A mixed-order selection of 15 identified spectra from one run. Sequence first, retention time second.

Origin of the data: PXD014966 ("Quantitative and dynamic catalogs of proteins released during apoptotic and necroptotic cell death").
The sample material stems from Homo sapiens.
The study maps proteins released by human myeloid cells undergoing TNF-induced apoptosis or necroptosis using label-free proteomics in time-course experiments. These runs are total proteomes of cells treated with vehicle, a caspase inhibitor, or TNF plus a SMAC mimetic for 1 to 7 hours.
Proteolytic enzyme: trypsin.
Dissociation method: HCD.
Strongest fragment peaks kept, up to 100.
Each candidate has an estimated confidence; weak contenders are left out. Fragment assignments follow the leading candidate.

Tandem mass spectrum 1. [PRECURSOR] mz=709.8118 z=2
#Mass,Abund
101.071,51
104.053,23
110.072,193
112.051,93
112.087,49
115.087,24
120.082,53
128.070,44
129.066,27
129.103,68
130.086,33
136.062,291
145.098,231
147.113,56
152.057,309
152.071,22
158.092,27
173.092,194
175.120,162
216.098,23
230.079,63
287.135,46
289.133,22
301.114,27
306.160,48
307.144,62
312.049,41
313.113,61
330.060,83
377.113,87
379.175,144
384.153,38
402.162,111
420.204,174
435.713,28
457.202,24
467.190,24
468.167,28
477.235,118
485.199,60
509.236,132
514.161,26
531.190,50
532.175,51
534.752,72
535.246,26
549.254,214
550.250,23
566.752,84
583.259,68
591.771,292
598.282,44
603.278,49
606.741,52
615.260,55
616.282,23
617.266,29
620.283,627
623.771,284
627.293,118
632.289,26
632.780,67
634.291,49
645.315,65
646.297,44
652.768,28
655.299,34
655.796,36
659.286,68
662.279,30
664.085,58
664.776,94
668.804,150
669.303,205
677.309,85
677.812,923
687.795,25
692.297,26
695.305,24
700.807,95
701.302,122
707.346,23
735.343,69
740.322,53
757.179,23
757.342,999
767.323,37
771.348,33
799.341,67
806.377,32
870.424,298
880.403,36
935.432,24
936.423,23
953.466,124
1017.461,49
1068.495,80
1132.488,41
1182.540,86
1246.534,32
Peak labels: y(1)+ (175.120), y(2)+ (306.160), y(3)+ (420.204), y(5)+ (620.283), y(6)+ (757.342), y(6)++ (379.175), y(7)+ (870.424), y(7)++ (435.713), y(8)+ (1017.461), y(8)++ (509.236), y(9)+ (1132.488), y(9)++ (566.752), y(10)+ (1246.534), y(10)++ (623.771), y(11)++ (659.286), b(2)+ (173.092), b(3)+ (287.135), b(4)+ (402.162), b(6)+ (662.279), b(7)+ (799.341), y(1)-NH3+ (158.092), y(2)-NH3+ (289.133), y(6)-NH3+ (740.322), y(8)-CH4SO+ (953.466), y(8)-CH4SO++ (477.235), y(9)-CH4SO+ (1068.495), y(9)-CH4SO++ (534.752), y(10)-CH4SO+ (1182.540), y(10)-CH4SO++ (591.771), y(10)-NH3++ (615.260), y(11)-CH4SO++ (627.293), b(4)-H2O+ (384.153), b(5)-CH4SO+ (485.199), b(5)-H2O+ (531.190), b(5)-NH3+ (532.175), b(6)-CH4SO+ (598.282), b(7)-CH4SO+ (735.343), b(8)-CH4SO+ (806.377), a(2)+ (145.098), a(6)+ (634.291), a(7)+ (771.348), precursor-CH4SO++ (677.812), precursor-H2O++ (700.807), precursor-NH3++ (701.302), ND internal (230.079), AND internal (301.114), NDM(+15.99) internal (377.113), imm(M) (104.053), imm(H) (110.072), imm(R-NH3) (112.087)
Top hit: TANDM(+15.99)IHAENMR, firm
Retention time: 22.2 min

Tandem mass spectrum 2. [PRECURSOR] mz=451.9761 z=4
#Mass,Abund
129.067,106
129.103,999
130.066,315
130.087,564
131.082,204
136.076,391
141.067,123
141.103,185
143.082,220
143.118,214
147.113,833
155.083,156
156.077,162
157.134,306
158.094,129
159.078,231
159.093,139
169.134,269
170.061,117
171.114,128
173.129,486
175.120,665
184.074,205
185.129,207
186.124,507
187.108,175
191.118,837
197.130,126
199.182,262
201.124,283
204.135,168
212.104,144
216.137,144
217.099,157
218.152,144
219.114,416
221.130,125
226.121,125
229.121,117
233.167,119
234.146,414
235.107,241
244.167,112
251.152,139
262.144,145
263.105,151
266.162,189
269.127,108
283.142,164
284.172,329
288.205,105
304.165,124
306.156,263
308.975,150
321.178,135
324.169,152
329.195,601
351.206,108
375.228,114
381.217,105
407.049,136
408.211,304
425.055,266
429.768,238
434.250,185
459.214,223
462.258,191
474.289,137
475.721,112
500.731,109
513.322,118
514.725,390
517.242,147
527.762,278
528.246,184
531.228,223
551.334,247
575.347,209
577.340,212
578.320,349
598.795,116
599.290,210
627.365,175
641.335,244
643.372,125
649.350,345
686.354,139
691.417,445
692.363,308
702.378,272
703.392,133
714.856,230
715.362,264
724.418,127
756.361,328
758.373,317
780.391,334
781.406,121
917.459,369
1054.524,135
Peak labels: y(1)+ (147.113), y(2)+ (234.146), y(3)+ (321.178), y(4)+ (408.211), y(6)+ (578.320), y(7)+ (649.350), y(8)+ (780.391), y(9)+ (917.459), y(10)+ (1054.524), y(10)++ (527.762), y(13)++ (686.354), y(14)++ (714.856), y(15)++ (758.373), b(2)+ (219.114), y(1)-H2O+ (129.103), y(1)-NH3+ (130.087), y(2)-H2O+ (216.137), a(2)+ (191.118), y(14)++ isotope (715.362)
Top hit: FAASGGFLHHMAGLSSSK, firm
Retention time: 58.7 min

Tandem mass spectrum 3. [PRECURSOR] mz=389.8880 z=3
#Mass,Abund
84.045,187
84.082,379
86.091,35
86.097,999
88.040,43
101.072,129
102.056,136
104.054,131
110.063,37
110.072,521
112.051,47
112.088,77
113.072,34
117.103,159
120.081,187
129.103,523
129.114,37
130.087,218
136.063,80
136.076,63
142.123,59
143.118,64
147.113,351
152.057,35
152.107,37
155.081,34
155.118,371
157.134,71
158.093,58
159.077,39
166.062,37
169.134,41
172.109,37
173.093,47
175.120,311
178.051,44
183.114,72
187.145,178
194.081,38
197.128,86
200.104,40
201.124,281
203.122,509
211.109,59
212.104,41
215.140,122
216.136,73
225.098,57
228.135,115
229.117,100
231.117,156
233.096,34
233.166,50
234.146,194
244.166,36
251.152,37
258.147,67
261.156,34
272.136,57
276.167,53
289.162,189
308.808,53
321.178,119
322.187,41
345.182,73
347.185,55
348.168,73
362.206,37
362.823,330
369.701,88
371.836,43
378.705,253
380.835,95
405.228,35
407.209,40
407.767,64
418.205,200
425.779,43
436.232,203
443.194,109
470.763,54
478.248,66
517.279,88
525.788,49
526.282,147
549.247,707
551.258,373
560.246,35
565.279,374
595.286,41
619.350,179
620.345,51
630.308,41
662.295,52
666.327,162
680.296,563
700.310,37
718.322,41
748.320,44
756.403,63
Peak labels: y(1)+ (147.113), y(2)+ (234.146), y(3)+ (362.206), y(6)+ (619.350), y(7)+ (756.403), y(7)++ (378.705), y(9)++ (470.763), b(2)+ (228.135), y(1)-H2O+ (129.103), y(1)-NH3+ (130.087), y(2)-H2O+ (216.136), y(3)-NH3+ (345.182), y(3)-NH3++ (173.093), y(5)-NH3++ (258.147), y(7)-H2O++ (369.701), y(10)-H2O++ (525.788), y(10)-NH3++ (526.282), b(2)-NH3+ (211.109), ALH internal (322.187), imm(Q-NH3) (84.045), imm(K-NH3) (84.082), imm(L/I) (86.097), imm(Q) (101.072), imm(H) (110.072)
Top hit: VQALHSAVQSK, firm
Retention time: 17.9 min

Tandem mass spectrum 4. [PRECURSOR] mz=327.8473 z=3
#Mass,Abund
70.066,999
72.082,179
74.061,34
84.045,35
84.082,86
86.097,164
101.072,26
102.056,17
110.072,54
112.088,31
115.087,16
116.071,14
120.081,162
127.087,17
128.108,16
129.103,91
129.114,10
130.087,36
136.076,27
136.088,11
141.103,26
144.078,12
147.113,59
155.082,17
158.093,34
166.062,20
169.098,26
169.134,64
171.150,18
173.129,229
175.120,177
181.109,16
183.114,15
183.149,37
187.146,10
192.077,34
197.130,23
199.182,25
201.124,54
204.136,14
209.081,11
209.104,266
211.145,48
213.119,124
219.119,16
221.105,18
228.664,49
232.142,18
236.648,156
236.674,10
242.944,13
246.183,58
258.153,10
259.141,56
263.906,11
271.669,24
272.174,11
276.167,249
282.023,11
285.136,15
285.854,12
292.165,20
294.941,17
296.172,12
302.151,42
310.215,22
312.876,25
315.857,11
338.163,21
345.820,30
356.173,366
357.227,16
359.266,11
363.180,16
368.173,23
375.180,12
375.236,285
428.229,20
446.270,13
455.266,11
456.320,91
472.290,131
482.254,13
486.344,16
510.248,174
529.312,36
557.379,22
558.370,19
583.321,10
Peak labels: y(1)+ (175.120), y(2)+ (276.167), y(3)+ (375.236), y(4)+ (472.290), y(4)++ (236.648), y(5)+ (529.312), b(2)+ (209.104), b(3)+ (356.173), b(5)+ (510.248), y(1)-NH3+ (158.093), y(2)-NH3+ (259.141), y(3)-H2O+ (357.227), y(4)-NH3+ (455.266), b(3)-H2O+ (338.163), a(2)+ (181.109), a(5)+ (482.254), PG-CO internal (127.087), PG internal (155.082), PV-CO internal (169.134), VT-CO internal (173.129), VT-H2O internal (183.114), PV internal (197.130), VT internal (201.124), HF internal (285.136), FPG internal (302.151), imm(P) (70.066), imm(V) (72.082), imm(T) (74.061), imm(H) (110.072), imm(R-NH3) (112.088), imm(F) (120.081), imm(R) (129.114)
Top hit: AHFPGPVTR, firm
Retention time: 31.7 min

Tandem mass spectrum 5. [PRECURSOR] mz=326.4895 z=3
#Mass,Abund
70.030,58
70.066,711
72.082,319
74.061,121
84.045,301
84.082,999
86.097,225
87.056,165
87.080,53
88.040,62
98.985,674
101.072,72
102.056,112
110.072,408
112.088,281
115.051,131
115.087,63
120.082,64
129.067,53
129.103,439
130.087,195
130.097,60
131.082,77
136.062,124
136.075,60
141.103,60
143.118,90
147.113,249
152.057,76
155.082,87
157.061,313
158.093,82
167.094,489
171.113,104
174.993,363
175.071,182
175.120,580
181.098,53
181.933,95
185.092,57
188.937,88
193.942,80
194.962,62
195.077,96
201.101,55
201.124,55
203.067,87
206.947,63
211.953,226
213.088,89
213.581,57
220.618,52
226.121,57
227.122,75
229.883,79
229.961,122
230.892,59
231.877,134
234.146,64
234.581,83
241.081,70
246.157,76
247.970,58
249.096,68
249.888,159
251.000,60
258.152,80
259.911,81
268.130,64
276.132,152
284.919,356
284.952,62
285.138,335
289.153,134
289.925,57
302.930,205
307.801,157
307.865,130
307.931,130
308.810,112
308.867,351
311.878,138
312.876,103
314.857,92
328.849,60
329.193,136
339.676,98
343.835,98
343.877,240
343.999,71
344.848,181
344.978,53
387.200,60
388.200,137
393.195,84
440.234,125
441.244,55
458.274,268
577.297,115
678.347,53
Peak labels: y(1)+ (175.120), y(3)+ (440.234), y(3)++ (220.618), y(4)+ (577.297), y(4)++ (289.153), y(5)+ (678.347), y(5)++ (339.676), y(6)++ (388.200), b(2)+ (203.067), y(1)-NH3+ (158.093), a(2)+ (175.071), imm(P) (70.066), imm(T) (74.061), imm(Q-NH3) (84.045), imm(D) (88.040), imm(Q) (101.072), imm(H) (110.072), imm(R-NH3) (112.088)
Top hit: SDPTHQHR, firm
Retention time: 4.4 min

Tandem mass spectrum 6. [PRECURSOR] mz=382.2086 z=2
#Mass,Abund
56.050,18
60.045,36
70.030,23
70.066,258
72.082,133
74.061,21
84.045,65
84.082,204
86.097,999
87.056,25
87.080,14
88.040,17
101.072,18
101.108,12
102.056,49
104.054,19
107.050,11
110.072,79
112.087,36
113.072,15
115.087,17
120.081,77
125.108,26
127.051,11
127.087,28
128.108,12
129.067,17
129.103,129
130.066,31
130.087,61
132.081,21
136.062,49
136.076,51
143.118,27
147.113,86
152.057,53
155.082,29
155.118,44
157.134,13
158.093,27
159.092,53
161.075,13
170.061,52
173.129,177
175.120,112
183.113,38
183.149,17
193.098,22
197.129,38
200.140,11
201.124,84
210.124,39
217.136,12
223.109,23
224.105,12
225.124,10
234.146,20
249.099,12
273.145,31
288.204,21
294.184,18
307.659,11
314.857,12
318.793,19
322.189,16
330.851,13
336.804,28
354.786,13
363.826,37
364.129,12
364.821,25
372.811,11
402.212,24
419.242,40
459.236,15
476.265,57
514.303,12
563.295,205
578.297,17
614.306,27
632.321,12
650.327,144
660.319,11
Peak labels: y(1)+ (175.120), y(2)+ (322.189), y(3)+ (419.242), y(4)+ (476.265), y(5)+ (563.295), y(6)+ (650.327), b(2)+ (201.124), y(1)-NH3+ (158.093), y(3)-NH3+ (402.212), y(4)-NH3+ (459.236), y(5)-H2O++ (273.145), y(6)-H2O+ (632.321), b(2)-H2O+ (183.113), a(2)+ (173.129), GP-CO internal (127.087), GP internal (155.082), imm(S) (60.045), imm(P) (70.066), imm(L/I) (86.097), imm(R-NH3) (112.087), imm(F) (120.081)
Top hit: LSSGPFR, firm
Retention time: 32.0 min

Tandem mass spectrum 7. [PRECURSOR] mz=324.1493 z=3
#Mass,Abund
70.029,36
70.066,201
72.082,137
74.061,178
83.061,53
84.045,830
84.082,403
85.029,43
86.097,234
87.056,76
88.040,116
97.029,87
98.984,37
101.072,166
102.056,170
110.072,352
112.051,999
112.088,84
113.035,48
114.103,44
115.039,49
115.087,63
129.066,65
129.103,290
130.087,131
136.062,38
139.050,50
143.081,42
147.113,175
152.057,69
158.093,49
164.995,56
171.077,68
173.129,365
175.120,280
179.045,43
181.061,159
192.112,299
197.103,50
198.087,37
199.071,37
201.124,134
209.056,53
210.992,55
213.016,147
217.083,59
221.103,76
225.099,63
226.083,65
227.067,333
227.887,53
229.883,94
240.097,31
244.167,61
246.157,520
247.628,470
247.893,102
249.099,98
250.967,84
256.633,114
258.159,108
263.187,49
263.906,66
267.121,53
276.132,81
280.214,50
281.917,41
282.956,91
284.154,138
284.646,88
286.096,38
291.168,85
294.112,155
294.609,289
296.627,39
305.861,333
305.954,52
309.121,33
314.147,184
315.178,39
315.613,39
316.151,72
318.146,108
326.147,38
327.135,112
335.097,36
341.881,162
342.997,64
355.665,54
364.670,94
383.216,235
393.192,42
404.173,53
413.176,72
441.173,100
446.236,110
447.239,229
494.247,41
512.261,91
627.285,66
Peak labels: y(1)+ (175.120), y(2)+ (246.157), y(3)+ (383.216), y(3)++ (192.112), y(4)+ (512.261), y(4)++ (256.633), y(5)+ (627.285), y(5)++ (314.147), y(6)++ (364.670), y(1)-NH3+ (158.093), y(4)-H2O+ (494.247), y(4)-H2O++ (247.628), y(6)-H2O++ (355.665), y(7)-NH3++ (413.176), b(2)-H2O+ (225.099), b(2)-NH3+ (226.083), b(3)-H2O+ (326.147), b(4)-H2O+ (441.173), a(1)+ (101.072), precursor-H2O+++ (318.146), imm(T) (74.061), imm(E-H2O) (84.045), imm(N) (87.056), imm(D) (88.040), imm(E) (102.056), imm(H) (110.072), imm(R-NH3) (112.088)
Top hit: QNTDEHAR, firm
Retention time: 2.4 min

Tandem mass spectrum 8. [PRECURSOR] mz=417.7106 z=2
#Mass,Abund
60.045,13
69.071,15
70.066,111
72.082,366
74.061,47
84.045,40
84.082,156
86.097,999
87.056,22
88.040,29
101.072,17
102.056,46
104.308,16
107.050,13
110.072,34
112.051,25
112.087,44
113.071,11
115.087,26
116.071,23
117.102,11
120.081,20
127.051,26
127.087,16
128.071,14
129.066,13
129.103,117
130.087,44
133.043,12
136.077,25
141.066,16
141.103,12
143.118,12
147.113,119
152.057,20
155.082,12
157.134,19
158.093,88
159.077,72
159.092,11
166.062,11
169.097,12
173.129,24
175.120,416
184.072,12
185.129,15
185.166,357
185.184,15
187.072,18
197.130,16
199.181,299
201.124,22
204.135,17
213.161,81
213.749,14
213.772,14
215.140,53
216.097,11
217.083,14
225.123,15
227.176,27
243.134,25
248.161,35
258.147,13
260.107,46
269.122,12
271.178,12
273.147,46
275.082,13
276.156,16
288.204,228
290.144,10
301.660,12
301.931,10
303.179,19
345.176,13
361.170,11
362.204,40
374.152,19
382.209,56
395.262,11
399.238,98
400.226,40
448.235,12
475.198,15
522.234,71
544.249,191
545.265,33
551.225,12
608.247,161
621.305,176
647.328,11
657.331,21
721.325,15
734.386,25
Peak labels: y(1)+ (175.120), y(2)+ (290.144), y(4)+ (551.225), y(5)+ (608.247), y(6)+ (721.325), y(6)++ (361.170), b(2)+ (227.176), y(1)-NH3+ (158.093), y(5)-CH4SO+ (544.249), y(6)-CH4SO+ (657.331), a(2)+ (199.181), imm(L/I) (86.097), imm(N) (87.056), imm(D) (88.040), imm(R-NH3) (112.087)
Top hit: LIGNM(+15.99)DR, good
Retention time: 16.9 min

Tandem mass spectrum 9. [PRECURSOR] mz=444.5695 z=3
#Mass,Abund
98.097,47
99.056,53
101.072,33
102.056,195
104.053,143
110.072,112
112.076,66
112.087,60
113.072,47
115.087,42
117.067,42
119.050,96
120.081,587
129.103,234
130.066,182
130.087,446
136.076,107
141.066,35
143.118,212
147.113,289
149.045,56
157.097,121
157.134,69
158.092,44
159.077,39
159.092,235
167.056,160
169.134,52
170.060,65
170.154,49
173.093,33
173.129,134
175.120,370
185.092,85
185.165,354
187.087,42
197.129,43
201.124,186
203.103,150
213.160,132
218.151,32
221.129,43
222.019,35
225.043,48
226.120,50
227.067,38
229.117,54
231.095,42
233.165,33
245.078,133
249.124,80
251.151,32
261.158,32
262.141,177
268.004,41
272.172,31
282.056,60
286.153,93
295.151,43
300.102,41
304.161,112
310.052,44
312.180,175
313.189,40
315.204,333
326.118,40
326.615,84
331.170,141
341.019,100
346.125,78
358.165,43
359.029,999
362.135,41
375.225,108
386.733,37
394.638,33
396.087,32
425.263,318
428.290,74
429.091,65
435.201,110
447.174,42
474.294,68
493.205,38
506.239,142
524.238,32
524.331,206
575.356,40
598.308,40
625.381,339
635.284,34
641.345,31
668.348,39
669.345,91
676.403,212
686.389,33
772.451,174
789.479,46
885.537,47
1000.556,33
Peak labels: y(1)+ (175.120), y(2)+ (312.180), y(3)+ (425.263), y(4)+ (524.331), y(5)+ (625.381), y(5)++ (313.189), y(6)+ (772.451), y(6)++ (386.733), y(7)+ (885.537), y(8)+ (1000.556), b(2)+ (203.103), b(4)+ (447.174), y(1)-NH3+ (158.092), y(2)-NH3+ (295.151), b(2)-H2O+ (185.092), TED internal (346.125), EDL internal (358.165), imm(E) (102.056), imm(H) (110.072), imm(R-NH3) (112.087), imm(F) (120.081)
Top hit: TTEDLFTVIHR, firm
Retention time: 68.5 min

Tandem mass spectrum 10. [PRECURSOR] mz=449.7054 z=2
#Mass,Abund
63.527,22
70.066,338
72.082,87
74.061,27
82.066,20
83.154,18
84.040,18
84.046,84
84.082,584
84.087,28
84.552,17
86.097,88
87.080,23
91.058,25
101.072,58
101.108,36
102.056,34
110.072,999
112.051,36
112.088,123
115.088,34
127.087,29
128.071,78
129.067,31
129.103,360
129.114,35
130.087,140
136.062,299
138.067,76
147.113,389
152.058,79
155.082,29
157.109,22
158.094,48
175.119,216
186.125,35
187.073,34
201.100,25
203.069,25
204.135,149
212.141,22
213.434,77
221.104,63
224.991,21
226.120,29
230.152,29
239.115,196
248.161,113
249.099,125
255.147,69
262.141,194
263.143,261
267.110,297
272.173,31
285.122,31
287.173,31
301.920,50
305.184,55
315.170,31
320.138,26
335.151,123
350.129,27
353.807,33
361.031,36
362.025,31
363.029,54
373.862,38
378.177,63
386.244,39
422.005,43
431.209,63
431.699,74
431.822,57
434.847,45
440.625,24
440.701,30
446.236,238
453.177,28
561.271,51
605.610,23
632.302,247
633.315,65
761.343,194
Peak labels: y(1)+ (175.119), y(2)+ (272.173), y(4)+ (446.236), y(5)+ (561.271), y(6)+ (632.302), y(7)+ (761.343), b(2)+ (267.110), b(4)+ (453.177), y(1)-H2O+ (157.109), y(1)-NH3+ (158.094), y(2)-NH3+ (255.147), b(2)-H2O+ (249.099), b(3)-H2O+ (320.138), a(2)+ (239.115), precursor-H2O++ (440.701), imm(P) (70.066), imm(E-H2O) (84.046), imm(E) (102.056), imm(H) (110.072), imm(R-NH3) (112.088), imm(R) (129.114)
Top hit: HEADSSPR, firm
Retention time: 4.9 min

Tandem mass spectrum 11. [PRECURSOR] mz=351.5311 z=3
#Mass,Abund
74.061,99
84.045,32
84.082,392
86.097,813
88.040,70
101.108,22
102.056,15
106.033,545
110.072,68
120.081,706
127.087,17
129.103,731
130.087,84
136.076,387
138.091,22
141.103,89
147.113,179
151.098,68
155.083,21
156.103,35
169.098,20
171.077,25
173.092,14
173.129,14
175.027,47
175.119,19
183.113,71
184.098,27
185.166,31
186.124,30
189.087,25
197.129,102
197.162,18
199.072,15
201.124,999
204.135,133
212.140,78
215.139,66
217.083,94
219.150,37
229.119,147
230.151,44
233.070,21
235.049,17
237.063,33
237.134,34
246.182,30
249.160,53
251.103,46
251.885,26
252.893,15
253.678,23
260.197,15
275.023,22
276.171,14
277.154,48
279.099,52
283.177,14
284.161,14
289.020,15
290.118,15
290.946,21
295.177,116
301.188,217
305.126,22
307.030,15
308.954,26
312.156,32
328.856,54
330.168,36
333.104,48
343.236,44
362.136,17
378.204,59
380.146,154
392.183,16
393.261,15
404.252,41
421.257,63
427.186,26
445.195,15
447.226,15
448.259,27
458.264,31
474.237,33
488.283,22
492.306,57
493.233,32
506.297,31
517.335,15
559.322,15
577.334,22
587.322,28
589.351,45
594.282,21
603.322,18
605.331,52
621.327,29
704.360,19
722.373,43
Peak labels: y(1)+ (147.113), y(1)++ (74.061), y(2)+ (204.135), y(3)+ (301.188), y(3)++ (151.098), y(4)+ (448.259), b(2)+ (276.171), b(5)+ (605.331), y(1)-H2O+ (129.103), y(1)-NH3+ (130.087), y(2)-H2O+ (186.124), y(3)-H2O+ (283.177), y(3)-NH3+ (284.161), b(4)-H2O+ (474.237), b(5)-H2O+ (587.322), a(1)+ (101.108), a(5)+ (577.334), ESL-H2O internal (312.156), ESL internal (330.168), imm(E-H2O) (84.045), imm(K-NH3) (84.082), imm(L/I) (86.097), imm(E) (102.056), imm(F) (120.081)
Top hit: KFESLFPGK, firm
Retention time: 53.1 min

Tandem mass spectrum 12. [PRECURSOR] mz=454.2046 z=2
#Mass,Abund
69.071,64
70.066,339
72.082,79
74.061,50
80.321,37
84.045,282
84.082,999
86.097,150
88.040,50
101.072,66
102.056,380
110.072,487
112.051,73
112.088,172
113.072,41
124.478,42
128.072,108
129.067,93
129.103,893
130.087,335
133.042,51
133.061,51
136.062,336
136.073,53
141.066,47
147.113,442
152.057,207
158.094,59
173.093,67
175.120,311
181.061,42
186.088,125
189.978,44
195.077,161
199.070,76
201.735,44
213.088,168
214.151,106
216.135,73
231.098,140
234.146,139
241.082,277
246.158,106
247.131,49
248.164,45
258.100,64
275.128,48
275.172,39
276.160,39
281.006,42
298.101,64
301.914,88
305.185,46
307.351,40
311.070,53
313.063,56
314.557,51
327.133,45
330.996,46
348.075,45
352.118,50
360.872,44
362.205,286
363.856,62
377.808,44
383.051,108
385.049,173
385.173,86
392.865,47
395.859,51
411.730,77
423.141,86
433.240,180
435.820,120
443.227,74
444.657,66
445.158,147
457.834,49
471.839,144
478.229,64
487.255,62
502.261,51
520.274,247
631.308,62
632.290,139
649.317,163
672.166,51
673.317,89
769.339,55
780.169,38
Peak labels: y(1)+ (147.113), y(2)+ (248.164), y(3)+ (305.185), y(4)+ (362.205), y(5)+ (433.240), y(6)+ (520.274), y(7)+ (649.317), y(1)-H2O+ (129.103), y(1)-NH3+ (130.087), y(4)-NH3++ (173.093), y(6)-H2O+ (502.261), y(7)-H2O+ (631.308), y(7)-NH3+ (632.290), b(2)-H2O+ (241.082), a(1)+ (102.056), a(2)+ (231.098), AGG internal (186.088), imm(T) (74.061), imm(E-H2O) (84.045), imm(K-NH3) (84.082)
Top hit: EEESAGGTK, firm
Retention time: 4.3 min

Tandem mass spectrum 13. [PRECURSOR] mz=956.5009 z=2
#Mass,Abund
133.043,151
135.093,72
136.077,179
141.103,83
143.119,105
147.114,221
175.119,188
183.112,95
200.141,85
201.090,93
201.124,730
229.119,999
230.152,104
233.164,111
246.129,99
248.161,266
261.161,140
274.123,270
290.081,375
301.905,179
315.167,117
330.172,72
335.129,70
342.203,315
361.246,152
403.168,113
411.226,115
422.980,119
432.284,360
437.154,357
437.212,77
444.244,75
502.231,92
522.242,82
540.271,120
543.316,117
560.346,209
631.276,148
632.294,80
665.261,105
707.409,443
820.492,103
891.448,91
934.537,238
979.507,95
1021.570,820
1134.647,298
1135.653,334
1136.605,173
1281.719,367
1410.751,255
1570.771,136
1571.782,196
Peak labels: y(1)+ (147.114), y(2)+ (248.161), y(3)+ (361.246), y(4)+ (432.284), y(5)+ (560.346), y(6)+ (707.409), y(7)+ (820.492), y(8)+ (934.537), y(9)+ (1021.570), y(10)+ (1134.647), y(11)+ (1281.719), y(12)+ (1410.751), b(2)+ (229.119), b(3)+ (342.203), b(4)+ (502.231), b(5)+ (631.276), y(2)-H2O+ (230.152), y(5)-NH3+ (543.316), a(2)+ (201.124), FL-CO internal (233.164), LC(+57.02)-CO internal (246.129), FL internal (261.161), LC(+57.02) internal (274.123), C(+57.02)E internal (290.081), LSN internal (315.167), LC(+57.02)E internal (403.168), imm(C(cam)) (133.043), y(10)+ isotope (1135.653)
Top hit: DILC(+57.02)EFLSNIFQALTK, firm
Retention time: 101.0 min

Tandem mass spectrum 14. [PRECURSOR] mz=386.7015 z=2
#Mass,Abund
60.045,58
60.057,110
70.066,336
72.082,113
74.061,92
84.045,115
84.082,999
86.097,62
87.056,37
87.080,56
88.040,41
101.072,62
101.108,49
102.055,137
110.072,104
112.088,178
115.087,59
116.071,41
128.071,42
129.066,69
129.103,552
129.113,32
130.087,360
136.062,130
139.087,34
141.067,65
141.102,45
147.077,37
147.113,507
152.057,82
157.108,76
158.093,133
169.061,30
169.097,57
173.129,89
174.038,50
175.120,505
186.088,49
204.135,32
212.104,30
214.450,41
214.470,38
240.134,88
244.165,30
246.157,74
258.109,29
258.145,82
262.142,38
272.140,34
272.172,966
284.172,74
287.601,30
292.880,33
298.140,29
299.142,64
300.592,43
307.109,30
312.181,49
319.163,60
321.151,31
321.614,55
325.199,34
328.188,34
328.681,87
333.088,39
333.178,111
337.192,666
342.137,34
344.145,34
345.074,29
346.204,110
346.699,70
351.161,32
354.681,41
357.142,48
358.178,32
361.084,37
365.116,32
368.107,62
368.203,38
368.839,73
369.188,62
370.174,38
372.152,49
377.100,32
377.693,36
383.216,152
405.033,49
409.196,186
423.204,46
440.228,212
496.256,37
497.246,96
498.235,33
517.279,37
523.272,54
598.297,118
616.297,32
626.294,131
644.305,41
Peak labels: y(1)+ (147.113), y(3)+ (333.178), y(6)+ (616.297), b(3)+ (325.199), b(4)+ (440.228), b(5)+ (497.246), b(6)+ (626.294), y(1)-H2O+ (129.103), y(1)-NH3+ (130.087), y(2)-H2O+ (258.145), b(4)-NH3+ (423.204), b(4)-NH3++ (212.104), a(1)+ (129.113), a(6)+ (598.297), precursor-H2O++ (377.693), imm(P) (70.066), imm(E-H2O) (84.045), imm(K-NH3) (84.082), imm(D) (88.040), imm(K) (101.108), imm(E) (102.055), imm(R-NH3) (112.088)
Top hit: RPADGEK, good
Retention time: 1.0 min

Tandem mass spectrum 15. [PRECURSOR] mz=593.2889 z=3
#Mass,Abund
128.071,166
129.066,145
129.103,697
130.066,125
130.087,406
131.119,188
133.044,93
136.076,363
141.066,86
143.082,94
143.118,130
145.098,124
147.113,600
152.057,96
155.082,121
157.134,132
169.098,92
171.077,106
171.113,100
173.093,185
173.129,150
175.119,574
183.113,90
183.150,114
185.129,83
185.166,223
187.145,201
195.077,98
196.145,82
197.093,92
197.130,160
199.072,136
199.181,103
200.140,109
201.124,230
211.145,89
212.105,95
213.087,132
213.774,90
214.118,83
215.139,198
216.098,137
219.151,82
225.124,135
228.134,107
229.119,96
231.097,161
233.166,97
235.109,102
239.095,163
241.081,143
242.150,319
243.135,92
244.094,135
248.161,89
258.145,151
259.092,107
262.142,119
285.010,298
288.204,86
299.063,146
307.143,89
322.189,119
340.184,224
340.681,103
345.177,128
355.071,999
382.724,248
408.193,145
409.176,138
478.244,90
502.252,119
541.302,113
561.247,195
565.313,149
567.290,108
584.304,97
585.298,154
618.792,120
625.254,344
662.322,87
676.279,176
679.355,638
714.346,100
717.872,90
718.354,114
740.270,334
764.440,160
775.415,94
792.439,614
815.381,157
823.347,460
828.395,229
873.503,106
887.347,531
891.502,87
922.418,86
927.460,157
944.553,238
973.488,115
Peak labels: y(1)+ (147.113), y(2)+ (262.142), y(3)+ (409.176), y(5)+ (625.254), y(6)+ (740.270), y(7)+ (887.347), b(2)+ (242.150), b(5)+ (565.313), b(6)+ (679.355), b(6)++ (340.184), b(7)+ (792.439), b(8)+ (891.502), y(1)-H2O+ (129.103), y(1)-NH3+ (130.087), y(3)-CH4SO+ (345.177), y(6)-CH4SO+ (676.279), y(7)-CH4SO+ (823.347), y(8)-CH4SO+ (922.418), b(2)-NH3+ (225.124), b(6)-NH3+ (662.322), b(7)-NH3+ (775.415), b(8)-H2O+ (873.503), a(7)+ (764.440)
Top hit: LQSHVNIVFDSEM(+15.99)DK, good
Retention time: 54.3 min